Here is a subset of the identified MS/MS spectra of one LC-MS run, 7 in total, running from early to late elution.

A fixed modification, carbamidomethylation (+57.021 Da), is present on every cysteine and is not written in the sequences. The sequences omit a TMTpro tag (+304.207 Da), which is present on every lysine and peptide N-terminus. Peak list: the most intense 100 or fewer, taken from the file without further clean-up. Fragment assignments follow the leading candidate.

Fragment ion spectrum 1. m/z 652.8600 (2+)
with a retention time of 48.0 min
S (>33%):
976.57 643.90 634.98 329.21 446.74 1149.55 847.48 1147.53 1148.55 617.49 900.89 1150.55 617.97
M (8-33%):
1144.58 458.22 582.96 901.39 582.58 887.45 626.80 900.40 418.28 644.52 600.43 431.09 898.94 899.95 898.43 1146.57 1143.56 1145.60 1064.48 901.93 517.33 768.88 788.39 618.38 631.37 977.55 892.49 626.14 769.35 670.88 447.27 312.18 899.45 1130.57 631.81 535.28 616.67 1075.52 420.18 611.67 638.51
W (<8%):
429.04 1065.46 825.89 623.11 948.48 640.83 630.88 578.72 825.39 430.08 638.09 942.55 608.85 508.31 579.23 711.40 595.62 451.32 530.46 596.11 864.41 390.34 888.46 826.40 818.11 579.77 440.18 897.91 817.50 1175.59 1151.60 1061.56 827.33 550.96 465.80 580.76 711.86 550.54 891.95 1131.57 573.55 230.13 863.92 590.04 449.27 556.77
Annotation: [(329.21, "y3"), (458.22, "y4"), (788.39, "y7"), (887.45, "y8"), (418.28, "b1"), (517.33, "b2"), (631.37, "b3"), (847.48, "b5"), (976.57, "b6"), (1130.57, "b8"), (312.18, "y3-NH3"), (440.18, "y4-H2O"), (390.34, "a1"), (643.90, "parent-H2O++"), (888.46, "y8 isotope"), (977.55, "b6 isotope"), (1131.57, "b8 isotope")]
Match: LVNSEEPGR
How sure: 99%
Mass error: -0.2 ppm

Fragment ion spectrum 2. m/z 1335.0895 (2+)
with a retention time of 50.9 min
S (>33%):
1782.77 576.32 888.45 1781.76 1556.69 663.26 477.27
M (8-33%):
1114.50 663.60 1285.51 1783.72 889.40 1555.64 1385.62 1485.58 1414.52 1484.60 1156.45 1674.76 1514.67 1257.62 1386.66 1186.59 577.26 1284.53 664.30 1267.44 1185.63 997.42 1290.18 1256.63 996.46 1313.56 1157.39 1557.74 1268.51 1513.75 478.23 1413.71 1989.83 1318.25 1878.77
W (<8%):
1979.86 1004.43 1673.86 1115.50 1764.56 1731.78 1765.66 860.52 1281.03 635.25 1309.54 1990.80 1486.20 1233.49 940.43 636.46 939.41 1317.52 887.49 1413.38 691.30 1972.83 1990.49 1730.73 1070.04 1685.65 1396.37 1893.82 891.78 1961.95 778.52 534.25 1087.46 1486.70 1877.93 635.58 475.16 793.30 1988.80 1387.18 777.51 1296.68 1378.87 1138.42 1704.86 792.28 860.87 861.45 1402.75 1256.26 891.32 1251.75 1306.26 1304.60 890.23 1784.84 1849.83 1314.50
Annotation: [(475.16, "y4"), (576.32, "y5"), (691.30, "y6"), (792.28, "y7"), (939.41, "y8"), (996.46, "y9"), (1156.45, "y10"), (1284.53, "y11"), (1413.71, "y12"), (1484.60, "y13"), (1555.64, "y14"), (778.52, "y14++"), (1781.76, "y16"), (477.27, "b2"), (534.25, "b3"), (663.26, "b4"), (888.45, "b6"), (1114.50, "b8"), (1185.63, "b9"), (1256.63, "b10"), (1385.62, "b11"), (1513.75, "b12"), (1673.86, "b13"), (1730.73, "b14"), (1877.93, "b15"), (1138.42, "y10-H2O"), (1267.44, "y11-NH3"), (1988.80, "y18-H2O"), (1989.83, "y18-NH3"), (1961.95, "b16-NH3"), (635.25, "a4"), (860.52, "a6"), (1849.83, "a15"), (478.23, "b2 isotope"), (577.26, "y5 isotope"), (889.40, "b6 isotope"), (1115.50, "b8 isotope"), (1157.39, "y10 isotope"), (1268.51, "y11-NH3 isotope"), (1386.66, "b11 isotope")]
Match: GDGEPQPEAAEQCGFTDTGNER
How sure: 99%
Mass error: +0.5 ppm

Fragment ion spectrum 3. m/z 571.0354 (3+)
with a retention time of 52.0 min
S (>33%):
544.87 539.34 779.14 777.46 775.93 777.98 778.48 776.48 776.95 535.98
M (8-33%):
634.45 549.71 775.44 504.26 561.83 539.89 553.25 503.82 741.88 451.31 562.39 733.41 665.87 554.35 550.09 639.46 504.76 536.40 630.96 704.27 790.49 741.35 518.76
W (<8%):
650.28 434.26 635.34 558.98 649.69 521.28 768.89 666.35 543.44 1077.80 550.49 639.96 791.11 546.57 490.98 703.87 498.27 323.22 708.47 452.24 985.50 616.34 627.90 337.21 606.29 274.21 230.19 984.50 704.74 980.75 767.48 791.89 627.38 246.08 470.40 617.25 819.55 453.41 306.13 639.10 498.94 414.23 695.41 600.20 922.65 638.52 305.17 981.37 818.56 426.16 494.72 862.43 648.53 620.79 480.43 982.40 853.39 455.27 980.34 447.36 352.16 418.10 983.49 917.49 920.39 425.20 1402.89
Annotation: [(451.31, "y1"), (980.75, "y3"), (490.98, "y3++"), (1077.80, "y4"), (539.34, "y4++"), (639.46, "y6++"), (521.28, "b2"), (634.45, "b3"), (616.34, "b3-H2O"), (606.29, "a3"), (452.24, "y1 isotope"), (635.34, "b3 isotope")]
Match: ESLPPKK
How sure: 90%
Mass error: -1.0 ppm

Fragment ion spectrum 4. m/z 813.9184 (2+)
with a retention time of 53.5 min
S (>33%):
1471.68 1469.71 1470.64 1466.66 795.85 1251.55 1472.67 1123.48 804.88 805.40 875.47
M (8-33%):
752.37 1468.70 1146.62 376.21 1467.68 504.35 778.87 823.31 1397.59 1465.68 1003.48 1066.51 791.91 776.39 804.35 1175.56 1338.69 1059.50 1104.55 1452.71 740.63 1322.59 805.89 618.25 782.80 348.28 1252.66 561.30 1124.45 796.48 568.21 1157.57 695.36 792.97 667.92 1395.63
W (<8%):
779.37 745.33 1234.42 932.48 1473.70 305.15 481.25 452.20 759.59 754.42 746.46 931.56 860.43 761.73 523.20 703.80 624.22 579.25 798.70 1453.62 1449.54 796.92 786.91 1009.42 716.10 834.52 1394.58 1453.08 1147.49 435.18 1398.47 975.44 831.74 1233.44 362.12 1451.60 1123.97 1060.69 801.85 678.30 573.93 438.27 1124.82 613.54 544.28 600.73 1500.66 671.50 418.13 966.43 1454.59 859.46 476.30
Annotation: [(452.20, "y3"), (523.20, "y4"), (624.22, "y5"), (695.36, "y6"), (752.37, "y7"), (823.31, "y8"), (1009.42, "y9"), (1066.51, "y10"), (1123.48, "y11"), (1251.55, "y12"), (376.21, "b1"), (504.35, "b2"), (561.30, "b3"), (618.25, "b4"), (804.35, "b5"), (875.47, "b6"), (932.48, "b7"), (1003.48, "b8"), (1104.55, "b9"), (1175.56, "b10"), (1338.69, "b11"), (1452.71, "b12"), (435.18, "y3-NH3"), (678.30, "y6-NH3"), (544.28, "b3-NH3"), (1157.57, "b10-H2O"), (348.28, "a1"), (476.30, "a2"), (776.39, "a5"), (804.88, "parent-H2O++"), (1252.66, "y12 isotope")]
Match: AQGGWAGATAYNR
How sure: 99%
Mass error: -0.8 ppm

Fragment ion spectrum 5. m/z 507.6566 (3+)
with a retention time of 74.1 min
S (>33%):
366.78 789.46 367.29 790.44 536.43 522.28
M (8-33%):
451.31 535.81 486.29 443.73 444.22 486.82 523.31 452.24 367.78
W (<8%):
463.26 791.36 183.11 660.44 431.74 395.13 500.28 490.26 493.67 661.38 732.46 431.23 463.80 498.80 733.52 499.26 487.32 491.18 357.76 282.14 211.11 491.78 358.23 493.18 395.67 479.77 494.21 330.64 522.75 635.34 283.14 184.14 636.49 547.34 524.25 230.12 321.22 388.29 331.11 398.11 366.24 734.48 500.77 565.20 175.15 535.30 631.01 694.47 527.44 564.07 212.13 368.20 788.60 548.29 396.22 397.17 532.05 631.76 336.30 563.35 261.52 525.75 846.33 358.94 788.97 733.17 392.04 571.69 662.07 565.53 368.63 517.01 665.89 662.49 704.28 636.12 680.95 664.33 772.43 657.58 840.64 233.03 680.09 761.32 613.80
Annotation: [(451.31, "y1"), (522.28, "y2"), (635.34, "y3"), (732.46, "y4"), (366.78, "y4++"), (431.23, "y5++"), (660.44, "b3"), (789.46, "b4"), (443.73, "b5++"), (500.28, "b6++"), (452.24, "y1 isotope")]
Match: EILEPIAK
How sure: 99%
Mass error: +0.6 ppm

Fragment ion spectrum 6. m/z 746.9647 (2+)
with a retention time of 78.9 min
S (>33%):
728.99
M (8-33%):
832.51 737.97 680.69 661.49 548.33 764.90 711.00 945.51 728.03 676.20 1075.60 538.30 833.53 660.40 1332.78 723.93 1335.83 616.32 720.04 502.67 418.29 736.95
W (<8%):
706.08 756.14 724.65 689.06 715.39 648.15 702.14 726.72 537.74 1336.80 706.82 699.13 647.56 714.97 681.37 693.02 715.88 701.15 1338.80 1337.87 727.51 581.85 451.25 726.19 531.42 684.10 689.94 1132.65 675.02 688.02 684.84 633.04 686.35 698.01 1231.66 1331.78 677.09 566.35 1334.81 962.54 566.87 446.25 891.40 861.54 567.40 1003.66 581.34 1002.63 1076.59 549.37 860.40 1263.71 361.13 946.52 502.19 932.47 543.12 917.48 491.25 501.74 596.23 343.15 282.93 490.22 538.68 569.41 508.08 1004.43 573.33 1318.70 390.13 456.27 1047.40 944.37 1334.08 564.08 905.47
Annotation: [(451.25, "y1"), (548.33, "y2"), (661.49, "y3"), (833.53, "y5"), (962.54, "y6"), (1075.60, "y7"), (538.30, "y7++"), (418.29, "b1"), (660.40, "b3"), (832.51, "b5"), (945.51, "b6"), (737.97, "parent-H2O++"), (549.37, "y2 isotope"), (946.52, "b6 isotope"), (1076.59, "y7 isotope")]
Match: LLEGDLPK
How sure: 99%
Mass error: -0.6 ppm

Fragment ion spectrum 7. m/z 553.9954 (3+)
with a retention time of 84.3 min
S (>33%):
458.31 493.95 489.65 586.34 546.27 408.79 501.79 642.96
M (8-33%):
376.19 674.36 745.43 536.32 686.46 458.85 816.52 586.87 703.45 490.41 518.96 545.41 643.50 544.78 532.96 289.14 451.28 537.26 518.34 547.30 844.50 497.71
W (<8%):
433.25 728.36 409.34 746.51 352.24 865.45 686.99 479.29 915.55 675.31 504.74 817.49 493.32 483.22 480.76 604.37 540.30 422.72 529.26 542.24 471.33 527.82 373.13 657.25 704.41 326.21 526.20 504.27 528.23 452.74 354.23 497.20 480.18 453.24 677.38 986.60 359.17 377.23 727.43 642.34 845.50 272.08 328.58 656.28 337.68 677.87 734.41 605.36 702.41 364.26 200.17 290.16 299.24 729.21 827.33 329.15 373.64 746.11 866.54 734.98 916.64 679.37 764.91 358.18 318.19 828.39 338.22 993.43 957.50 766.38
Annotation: [(289.14, "y2"), (376.19, "y3"), (546.27, "y5"), (674.36, "y6"), (337.68, "y6++"), (745.43, "y7"), (844.50, "y8"), (422.72, "y8++"), (957.50, "y9"), (479.29, "y9++"), (604.37, "b3"), (703.45, "b4"), (816.52, "b5"), (408.79, "b5++"), (915.55, "b6"), (458.31, "b6++"), (986.60, "b7"), (493.95, "b7++"), (642.96, "b10++"), (686.46, "b11++"), (359.17, "y3-NH3"), (727.43, "y7-H2O"), (586.34, "b9++ or b3-H2O"), (377.23, "y3 isotope"), (547.30, "y5 isotope"), (605.36, "b3 isotope"), (675.31, "y6 isotope"), (704.41, "b4 isotope"), (817.49, "b5 isotope"), (845.50, "y8 isotope"), (916.64, "b6 isotope")]
Match: EVAVLVAQGLSNR
How sure: 99%
Mass error: +0.2 ppm

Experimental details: Derived from Streptomyces formicae. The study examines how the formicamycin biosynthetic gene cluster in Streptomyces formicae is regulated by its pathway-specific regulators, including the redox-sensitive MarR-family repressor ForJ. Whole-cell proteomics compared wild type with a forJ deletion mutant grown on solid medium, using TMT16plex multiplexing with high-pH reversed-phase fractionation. The proteins were cleaved with trypsin. Measured on Orbitrap Eclipse (CID). Fragments were measured at unit resolution, so match them within 0.5 m/z.